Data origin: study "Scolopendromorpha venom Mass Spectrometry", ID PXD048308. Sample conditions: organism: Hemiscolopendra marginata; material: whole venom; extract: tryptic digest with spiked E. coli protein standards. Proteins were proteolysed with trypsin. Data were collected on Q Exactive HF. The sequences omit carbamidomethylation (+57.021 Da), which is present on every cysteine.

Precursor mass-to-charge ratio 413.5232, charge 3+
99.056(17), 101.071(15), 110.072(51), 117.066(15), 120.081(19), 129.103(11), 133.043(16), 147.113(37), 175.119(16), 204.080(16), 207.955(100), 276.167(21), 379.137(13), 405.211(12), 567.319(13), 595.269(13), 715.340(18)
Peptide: GSQGGHFYETR
How sure: 0.90
Other possibilities: none close
Formula: C53H75N17O18
Precursor mass error: +0.1 ppm
Share of listed intensity explained: 42%
Bond coverage: 4 of 10
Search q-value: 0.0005
Source protein: Venom protein (A0A646QF81)
Protein positions: 166-176
Peak labels:
110.07: imm. H
276.17: y(2)
120.08: imm. F
715.34: y(5)
175.12: y(1)
117.07: a(2)
101.07: imm. Q
405.21: y(3)